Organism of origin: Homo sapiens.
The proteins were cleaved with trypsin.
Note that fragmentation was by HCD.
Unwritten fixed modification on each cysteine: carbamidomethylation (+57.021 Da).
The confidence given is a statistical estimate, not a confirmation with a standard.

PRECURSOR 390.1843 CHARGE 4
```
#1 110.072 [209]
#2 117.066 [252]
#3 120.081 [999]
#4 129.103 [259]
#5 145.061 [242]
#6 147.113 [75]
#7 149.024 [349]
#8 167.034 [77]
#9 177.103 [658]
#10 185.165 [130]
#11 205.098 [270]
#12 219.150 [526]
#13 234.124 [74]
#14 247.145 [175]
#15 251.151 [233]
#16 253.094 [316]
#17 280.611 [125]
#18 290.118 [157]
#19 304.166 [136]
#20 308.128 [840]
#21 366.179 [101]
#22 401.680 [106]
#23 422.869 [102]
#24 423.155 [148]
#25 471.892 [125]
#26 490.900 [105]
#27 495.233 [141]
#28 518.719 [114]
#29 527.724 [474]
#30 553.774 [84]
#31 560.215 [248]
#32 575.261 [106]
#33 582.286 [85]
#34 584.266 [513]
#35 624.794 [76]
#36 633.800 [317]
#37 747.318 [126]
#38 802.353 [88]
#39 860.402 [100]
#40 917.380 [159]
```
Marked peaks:
110.072: Imm-H
117.066: a2+
120.081: Imm-F
129.103: y1-H2O+
145.061: b2+
147.113: y1+
177.103: int(GF-CO)
205.098: int(GF)
219.150: int(FV-CO)
247.145: int(FV)
251.151: int(LH)
253.094: int(HD)
290.118: y2-NH3+
304.166: int(GFV)
366.179: int(LHD)
401.680: y6++
422.869: y10+++
471.892: y11+++
490.900: y12+++
518.719: y8-H2O++
527.724: y8++
575.261: y9-H2O++
584.266: y9++
624.794: y10-H2O++
633.800: y10++
802.353: y6+
917.380: y7+
First choice: SGFVLHDN(+0.98)KHDCK (firm)
Formula: C66H100N20O22S
Monoisotopic mass: 1556.7042 Da
Matched intensity: 73%
Bonds covered: 8 of 12
Observed mass: 1556.708 Da